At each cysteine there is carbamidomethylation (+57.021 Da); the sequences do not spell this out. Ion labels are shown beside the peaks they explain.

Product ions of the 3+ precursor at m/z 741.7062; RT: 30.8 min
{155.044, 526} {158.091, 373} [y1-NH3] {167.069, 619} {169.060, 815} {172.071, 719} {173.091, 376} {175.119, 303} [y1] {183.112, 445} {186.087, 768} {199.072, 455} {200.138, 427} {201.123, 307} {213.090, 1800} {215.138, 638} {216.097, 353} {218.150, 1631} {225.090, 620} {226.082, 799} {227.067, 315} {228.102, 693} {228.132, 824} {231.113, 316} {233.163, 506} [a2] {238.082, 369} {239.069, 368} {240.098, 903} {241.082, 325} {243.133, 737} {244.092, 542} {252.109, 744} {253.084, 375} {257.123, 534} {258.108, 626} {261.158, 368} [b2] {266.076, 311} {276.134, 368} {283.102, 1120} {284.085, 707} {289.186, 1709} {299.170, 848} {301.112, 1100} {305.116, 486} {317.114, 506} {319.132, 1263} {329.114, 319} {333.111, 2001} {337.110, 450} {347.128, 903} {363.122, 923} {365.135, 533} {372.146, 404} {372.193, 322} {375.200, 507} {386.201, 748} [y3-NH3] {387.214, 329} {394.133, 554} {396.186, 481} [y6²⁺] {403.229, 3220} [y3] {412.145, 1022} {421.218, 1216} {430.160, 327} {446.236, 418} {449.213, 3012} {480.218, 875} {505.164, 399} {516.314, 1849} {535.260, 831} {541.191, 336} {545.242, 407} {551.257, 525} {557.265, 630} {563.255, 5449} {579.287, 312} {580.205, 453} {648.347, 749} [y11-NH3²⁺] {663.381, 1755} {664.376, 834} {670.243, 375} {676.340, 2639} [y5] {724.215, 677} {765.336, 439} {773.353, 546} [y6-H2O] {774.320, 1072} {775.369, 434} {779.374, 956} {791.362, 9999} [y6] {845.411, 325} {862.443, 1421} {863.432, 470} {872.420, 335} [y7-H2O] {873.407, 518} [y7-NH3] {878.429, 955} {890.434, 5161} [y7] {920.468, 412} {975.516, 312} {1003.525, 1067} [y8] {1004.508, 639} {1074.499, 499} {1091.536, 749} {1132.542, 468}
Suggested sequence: FICSGNTMPIVLVDWSDIR [0.90]
PTMs: only the fixed ones
Molecular formula: C99H155N25O29S2
Calculated monoisotopic mass: 2222.0864 Da
Mass error: +4.7 ppm
Intensity explained: 29%
Bonds covered: 7 of 18
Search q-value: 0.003
Neutral mass: 2222.097 Da
Termini: one end was not made by the enzyme
Residues whose order the peaks leave open: F1-I2, C3-V11, W15-S16, D17-I18

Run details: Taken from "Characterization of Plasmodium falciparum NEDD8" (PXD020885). The biological source of the sample is Saccharomyces cerevisiae. Experimental condition: strain: BY4741; material: anti-HA immunoprecipitate of cell lysate; genotype: wild type; treatment: anti-HA immunoprecipitation; medium: YPD; extract: in-gel tryptic digest. The digestion used trypsin. Instrument: Q Exactive HF (fragmentation by HCD).